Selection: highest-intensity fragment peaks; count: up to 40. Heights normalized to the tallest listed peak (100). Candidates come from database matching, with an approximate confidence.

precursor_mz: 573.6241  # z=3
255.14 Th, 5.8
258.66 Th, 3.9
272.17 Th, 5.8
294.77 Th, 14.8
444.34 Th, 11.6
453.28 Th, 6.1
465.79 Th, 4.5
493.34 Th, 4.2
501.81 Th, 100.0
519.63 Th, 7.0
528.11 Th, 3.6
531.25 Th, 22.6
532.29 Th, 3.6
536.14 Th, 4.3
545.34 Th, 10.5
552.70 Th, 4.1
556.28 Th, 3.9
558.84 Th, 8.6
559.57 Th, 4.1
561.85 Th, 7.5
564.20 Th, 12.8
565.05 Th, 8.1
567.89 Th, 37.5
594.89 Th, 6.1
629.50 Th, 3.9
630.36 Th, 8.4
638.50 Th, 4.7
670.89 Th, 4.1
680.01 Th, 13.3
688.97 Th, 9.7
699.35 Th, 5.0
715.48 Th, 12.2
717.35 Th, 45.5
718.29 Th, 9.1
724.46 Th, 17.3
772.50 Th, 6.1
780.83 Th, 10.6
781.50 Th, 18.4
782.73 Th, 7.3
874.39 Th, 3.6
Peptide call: (tmt)-SRDQGNDSVSTAPR (99%)
Elemental formula: C65[13C]4H116N23[15N]O27
Calculated mass: 1717.8546 Da
Bond coverage: 7 of 13
From protein: Oxidation resistance protein 1 (Oxr1, Q4V8B0)
Residues: 309-322
Measured neutral mass: 1717.850 Da
Order taken from the database: S1-D3, Q4-D7, P13-R14
Identified fragments: y2 = 272.17 | y5 = 531.25 | y6 = 630.36 | y7 = 717.35 | b3^2 = 294.77 | b7^2 = 501.81 | b8^2 = 545.34 | b9^2 = 594.89 | b10^2 = 638.50 | b11^2 = 688.97 | b12^2 = 724.46 | y2-17 = 255.14 | b11-18^2 = 680.01 | b12-18^2 = 715.48 | y4 or b6^2 = 444.34 | prec-18^3 = 567.89 | y5 13C = 532.29 | y7 13C = 718.29

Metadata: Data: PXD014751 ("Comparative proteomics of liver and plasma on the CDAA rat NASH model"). Source organism: Rattus norvegicus. Recorded for this sample: strain: Han Wistar (RjHan:WI); time: 12 weeks on diet; diet: CDAA and CSAA animals mixed in one TMT plex. Digestion protease: trypsin. Precursors were fragmented using CID; instrument: Orbitrap Fusion Lumos. MS2 resolution: low (0.5 m/z tolerance).